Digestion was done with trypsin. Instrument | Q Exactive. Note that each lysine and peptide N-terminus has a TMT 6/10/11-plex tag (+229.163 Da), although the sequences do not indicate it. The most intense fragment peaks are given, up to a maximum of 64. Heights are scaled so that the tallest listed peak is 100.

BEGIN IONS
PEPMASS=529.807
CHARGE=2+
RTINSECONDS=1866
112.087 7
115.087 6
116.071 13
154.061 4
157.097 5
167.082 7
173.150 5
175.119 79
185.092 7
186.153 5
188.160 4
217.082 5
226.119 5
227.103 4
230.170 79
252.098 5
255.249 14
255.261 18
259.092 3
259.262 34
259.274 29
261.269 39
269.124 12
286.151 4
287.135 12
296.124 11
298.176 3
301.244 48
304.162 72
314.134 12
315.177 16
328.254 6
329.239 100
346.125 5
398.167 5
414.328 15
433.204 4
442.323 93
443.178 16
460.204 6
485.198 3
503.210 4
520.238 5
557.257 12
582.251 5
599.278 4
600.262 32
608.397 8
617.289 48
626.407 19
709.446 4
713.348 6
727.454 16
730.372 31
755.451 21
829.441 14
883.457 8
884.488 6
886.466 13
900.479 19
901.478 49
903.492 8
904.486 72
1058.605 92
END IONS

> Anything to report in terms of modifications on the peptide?
No modifications to list.

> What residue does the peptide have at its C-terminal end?
R, arginine.

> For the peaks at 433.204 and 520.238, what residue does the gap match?
Between the peaks lies a gap of 87.034, matching serine (S), for which the residue mass is 87.032.

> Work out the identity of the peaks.
175.119,y1
304.162,y2
433.204,y3
520.238,y4
617.289,y5
730.372,y6
329.239,b1
442.323,b2
626.407,b4
755.451,b5
884.488,b6
286.151,y2-H2O
287.135,y2-NH3
503.210,y4-NH3
599.278,y5-H2O
600.262,y5-NH3
713.348,y6-NH3
608.397,b4-H2O
301.244,a1
414.328,a2
727.454,a5
1058.605,prec
157.097,internal PS-CO
167.082,internal PS-H2O
185.092,internal PS
217.082,internal SE
259.092,internal EE
296.124,internal PSE-H2O
298.176,internal IPS
314.134,internal PSE
346.125,internal SEE
443.178,internal PSEE
112.087,Imm-R-NH3
230.170,whole tag

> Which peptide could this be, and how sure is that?
1) VIPSEER (confidence 99%)

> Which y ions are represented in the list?
y1, y2, y3, y4, y5 and y6.